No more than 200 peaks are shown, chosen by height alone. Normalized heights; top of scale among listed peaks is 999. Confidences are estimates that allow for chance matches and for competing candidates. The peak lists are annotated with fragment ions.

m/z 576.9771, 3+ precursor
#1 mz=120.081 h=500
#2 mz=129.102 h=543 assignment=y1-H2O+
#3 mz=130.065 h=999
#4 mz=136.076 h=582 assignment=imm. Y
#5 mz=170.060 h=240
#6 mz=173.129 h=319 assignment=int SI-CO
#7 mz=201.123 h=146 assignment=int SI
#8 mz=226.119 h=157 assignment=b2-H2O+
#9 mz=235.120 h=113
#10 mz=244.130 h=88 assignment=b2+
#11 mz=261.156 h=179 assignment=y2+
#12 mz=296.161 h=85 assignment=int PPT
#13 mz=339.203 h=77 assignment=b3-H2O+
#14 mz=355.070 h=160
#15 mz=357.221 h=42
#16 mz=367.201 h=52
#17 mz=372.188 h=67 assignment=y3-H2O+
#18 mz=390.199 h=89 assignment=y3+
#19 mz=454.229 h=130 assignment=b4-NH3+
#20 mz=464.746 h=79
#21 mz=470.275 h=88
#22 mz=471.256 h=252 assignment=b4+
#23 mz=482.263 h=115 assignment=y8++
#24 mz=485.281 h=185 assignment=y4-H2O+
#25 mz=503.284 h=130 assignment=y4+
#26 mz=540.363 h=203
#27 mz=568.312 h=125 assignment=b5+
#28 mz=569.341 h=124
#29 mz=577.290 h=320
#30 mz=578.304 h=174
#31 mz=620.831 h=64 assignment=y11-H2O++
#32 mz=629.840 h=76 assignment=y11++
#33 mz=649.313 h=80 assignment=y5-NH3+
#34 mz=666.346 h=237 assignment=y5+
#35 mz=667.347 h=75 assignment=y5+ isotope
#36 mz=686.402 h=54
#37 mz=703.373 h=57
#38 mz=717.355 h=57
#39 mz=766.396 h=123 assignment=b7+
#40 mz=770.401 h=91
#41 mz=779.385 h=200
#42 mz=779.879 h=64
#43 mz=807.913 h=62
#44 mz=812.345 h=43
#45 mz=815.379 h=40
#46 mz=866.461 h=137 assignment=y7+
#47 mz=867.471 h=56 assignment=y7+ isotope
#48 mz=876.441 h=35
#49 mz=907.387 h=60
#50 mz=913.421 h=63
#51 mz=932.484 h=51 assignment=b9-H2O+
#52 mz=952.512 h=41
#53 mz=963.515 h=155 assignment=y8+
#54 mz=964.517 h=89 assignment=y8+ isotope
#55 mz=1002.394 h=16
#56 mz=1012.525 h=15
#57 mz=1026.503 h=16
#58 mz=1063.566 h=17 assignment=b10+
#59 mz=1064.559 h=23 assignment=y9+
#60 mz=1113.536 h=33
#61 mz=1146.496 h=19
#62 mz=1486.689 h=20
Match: DKLNPPTPSIYLENK (99%)
Chemical formula: C78H125N19O25
Precursor error: +0.0 ppm
Share of listed intensity explained: 52%
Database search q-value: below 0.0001
Source protein: Lysine-specific demethylase 6A (Kdm6a, O70546)
Protein positions: 934-948
Taxon: Mus musculus
Observed mass: 1727.909 Da

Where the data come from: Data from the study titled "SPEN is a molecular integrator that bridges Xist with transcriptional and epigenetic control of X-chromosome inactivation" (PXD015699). The sample under study is from Mus musculus. Sample details: material: nuclear extract; extract: GFP-trap immunoprecipitate. Proteins were cut into peptides with trypsin. Acquisition details: instrument Q Exactive HF-X, fragmentation HCD.